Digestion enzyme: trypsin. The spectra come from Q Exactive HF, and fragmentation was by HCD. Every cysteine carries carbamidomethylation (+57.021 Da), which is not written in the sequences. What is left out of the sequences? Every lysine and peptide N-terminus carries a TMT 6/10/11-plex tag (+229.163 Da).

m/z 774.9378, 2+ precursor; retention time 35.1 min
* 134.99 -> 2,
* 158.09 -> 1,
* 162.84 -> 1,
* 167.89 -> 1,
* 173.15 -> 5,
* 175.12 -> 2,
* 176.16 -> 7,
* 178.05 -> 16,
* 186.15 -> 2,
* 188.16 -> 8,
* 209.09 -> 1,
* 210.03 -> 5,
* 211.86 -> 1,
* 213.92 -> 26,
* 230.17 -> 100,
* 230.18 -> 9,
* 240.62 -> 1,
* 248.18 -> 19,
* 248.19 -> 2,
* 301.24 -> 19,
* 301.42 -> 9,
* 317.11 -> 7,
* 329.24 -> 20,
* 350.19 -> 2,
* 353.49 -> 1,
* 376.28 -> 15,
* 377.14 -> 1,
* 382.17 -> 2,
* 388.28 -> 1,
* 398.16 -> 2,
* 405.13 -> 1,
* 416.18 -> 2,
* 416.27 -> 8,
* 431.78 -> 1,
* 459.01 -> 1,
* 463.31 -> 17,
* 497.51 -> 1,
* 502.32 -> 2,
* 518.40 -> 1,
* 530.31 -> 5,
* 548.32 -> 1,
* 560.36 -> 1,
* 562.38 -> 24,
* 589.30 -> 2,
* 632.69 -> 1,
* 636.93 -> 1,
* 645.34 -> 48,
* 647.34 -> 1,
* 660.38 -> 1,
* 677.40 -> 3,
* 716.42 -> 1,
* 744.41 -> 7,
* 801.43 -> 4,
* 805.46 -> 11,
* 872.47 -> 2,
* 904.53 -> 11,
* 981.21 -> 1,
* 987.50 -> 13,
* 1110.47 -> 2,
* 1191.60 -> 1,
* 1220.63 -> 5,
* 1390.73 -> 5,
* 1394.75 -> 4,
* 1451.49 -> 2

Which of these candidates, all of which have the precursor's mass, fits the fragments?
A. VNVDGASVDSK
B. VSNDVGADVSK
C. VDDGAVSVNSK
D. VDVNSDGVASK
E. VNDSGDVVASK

Answer: B

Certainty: 0.99
Ions assigned: 230.17 cleaved tag; 301.24 a1; 317.11 internal SND; 329.24 b1; 376.28 y1; 388.28 a2; 416.18 internal SNDV; 416.27 b2; 463.31 y2; 502.32 a3; 530.31 b3; 562.38 y3; 645.34 b4; 660.38 y4-NH3; 677.40 y4; 716.42 a5; 744.41 b5; 801.43 b6; 805.46 y6; 872.47 b7; 904.53 y7; 987.50 b8; 1220.63 y10